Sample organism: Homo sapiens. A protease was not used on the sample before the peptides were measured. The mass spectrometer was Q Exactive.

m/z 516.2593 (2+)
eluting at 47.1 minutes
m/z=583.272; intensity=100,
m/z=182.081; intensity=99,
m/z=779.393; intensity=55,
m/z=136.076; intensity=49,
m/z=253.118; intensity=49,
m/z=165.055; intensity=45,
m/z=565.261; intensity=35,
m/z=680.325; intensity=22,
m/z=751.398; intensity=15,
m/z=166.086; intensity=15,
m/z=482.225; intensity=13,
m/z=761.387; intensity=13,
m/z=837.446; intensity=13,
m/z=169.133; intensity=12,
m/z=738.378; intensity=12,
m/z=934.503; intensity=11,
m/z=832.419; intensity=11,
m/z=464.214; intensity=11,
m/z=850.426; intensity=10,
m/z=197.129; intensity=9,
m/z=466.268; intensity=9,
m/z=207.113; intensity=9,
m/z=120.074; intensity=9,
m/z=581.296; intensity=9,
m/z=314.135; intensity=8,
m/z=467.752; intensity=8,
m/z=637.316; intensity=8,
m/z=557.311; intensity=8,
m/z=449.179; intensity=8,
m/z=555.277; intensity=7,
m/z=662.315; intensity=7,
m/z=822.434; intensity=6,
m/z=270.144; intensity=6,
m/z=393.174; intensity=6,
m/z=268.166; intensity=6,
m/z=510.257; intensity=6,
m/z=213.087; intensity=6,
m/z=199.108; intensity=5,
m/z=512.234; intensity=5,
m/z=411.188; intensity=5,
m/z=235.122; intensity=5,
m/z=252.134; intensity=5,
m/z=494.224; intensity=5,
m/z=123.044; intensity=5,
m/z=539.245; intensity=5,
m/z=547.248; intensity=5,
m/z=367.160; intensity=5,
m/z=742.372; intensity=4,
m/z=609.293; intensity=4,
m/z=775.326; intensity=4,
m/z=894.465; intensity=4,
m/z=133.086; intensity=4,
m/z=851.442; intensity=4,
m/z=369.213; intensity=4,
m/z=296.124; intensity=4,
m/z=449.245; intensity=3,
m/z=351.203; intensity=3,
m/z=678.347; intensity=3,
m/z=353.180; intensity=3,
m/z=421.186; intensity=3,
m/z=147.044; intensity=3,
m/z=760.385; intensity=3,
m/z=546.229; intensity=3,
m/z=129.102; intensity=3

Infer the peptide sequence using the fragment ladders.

Precursor at m/z 516.2593 and 2+, hence neutral mass 1030.504 Da.

For the b series, read from the N-terminus and start from a proton (1.007):
b2 199.108: +198.101 = a gap that could be P + T
b3 314.135: +115.027 = D
b4 411.188: +97.053 = P
b5 512.234: +101.046 = T
b6 583.272: +71.038 = A
b7 680.325: +97.053 = P
b8 779.393: +99.068 = V
b9 850.426: +71.033 = A
Going from the last b ion to the whole peptide (MH+ minus water): 163.07 = Y

Combined: <198.101>DPTAPVAY. These steps give only the mass of each gap.

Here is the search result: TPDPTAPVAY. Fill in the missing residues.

TP weighs 198.100, for the gap of 198.101.
Whole peptide: calculated 1030.497 Da, measured 1030.504.

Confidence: 98%
Assignments:
ion	m/z
Y immonium	136.076
internal PV-CO	169.133
y1	182.081
internal PV	197.129
b2	199.108
internal PD	213.087
internal PTA-H2O	252.134
y2	253.118
internal APV	268.166
internal PTA	270.144
b3-H2O	296.124
b3	314.135
internal TAPV	369.213
b4-H2O	393.174
b4	411.188
internal PTAPV	466.268
internal PDPTA	482.225
b5-H2O	494.224
b5	512.234
a6	555.277
b6-H2O	565.261
b6	583.272
b7-H2O	662.315
b7	680.325
a8	751.398
b8-H2O	761.387
b8	779.393
a9	822.434
b9-H2O	832.419
b9	850.426